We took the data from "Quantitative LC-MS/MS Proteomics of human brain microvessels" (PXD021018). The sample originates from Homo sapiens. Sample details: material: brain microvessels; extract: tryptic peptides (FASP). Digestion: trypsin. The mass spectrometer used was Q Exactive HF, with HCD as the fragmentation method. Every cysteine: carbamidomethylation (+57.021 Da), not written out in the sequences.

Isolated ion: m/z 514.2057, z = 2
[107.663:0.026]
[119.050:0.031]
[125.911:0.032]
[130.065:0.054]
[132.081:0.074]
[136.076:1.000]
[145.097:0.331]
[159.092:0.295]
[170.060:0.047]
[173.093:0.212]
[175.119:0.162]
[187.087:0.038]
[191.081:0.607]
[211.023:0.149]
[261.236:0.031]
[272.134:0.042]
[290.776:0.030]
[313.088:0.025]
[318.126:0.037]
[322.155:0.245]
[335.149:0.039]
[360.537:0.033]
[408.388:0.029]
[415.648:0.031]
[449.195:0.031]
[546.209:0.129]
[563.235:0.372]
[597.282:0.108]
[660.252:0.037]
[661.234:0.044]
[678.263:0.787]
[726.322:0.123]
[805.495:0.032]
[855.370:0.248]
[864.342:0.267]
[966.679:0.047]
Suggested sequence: YWDNCNR
P(correct): 99%
Close rivals: none in contention
Modifications: only the fixed ones
Molecular formula: C43H58N14O14S
Error: -0.9 ppm
Matched intensity: 59%
Bond coverage: 5 of 6
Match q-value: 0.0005
From protein: Tubulointerstitial nephritis antigen-like (TINAGL1, Q9GZM7)
Protein's organism: Homo sapiens
Precursor neutral mass: 1026.397 Da
Cleavage: one end was not made by the enzyme
Peak assignments:
ion	m/z
immonium Y	136.076
immonium W	159.092
y1	175.119
y2-NH3	272.134
a2	322.155
y3	449.195
y4-NH3	546.209
y4	563.235
y5-H2O	660.252
y5-NH3	661.234
y5	678.263
y6	864.342